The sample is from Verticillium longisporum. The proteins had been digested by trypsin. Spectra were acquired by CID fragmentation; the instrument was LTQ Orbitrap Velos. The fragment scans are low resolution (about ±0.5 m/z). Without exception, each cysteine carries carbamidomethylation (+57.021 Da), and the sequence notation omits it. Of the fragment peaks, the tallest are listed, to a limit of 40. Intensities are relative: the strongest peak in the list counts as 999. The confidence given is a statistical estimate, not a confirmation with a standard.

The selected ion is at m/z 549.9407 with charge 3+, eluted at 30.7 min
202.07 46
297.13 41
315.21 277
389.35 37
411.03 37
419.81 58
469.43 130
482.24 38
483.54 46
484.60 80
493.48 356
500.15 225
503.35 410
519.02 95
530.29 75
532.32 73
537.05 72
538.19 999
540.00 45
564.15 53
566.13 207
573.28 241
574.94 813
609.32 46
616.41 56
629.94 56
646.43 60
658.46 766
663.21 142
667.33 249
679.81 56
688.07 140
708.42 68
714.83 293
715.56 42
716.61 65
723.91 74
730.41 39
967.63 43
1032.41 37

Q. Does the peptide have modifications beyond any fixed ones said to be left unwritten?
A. No reportable modification.

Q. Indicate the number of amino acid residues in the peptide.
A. The peptide has 15 residues.

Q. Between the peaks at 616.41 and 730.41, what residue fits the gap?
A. The gap equals 114.00 and corresponds to asparagine (N), which has a residue mass of 114.04.

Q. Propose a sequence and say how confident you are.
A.
#1 NSIGQYPTGNINVDR, probability 99%

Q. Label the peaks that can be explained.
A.
574.94,y10 2+
658.46,y12-H2O 2+
503.35,y4
493.48,y9 2+
714.83,y13-H2O 2+
315.21,b3
667.33,y12 2+
573.28,b11 2+
500.15,b5
566.13,y10-H2O 2+ or y10-NH3 2+
663.21,b6
484.60,y9-H2O 2+ or y9-NH3 2+
723.91,y13 2+
616.41,y5
679.81,b13 2+
202.07,b2
297.13,b3-H2O
730.41,y6
482.24,b5-H2O
1032.41,b10
389.35,y3

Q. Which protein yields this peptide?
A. Right handed beta helix domain-containing protein (HYQ45_008337, A0A8I2ZLP5), residues 239 to 253; it is shared, with other genes numbering 2.

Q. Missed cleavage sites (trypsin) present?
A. No missed cleavages.

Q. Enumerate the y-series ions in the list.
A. y3, y4, y5, y6, y9, y10, y12 and y13.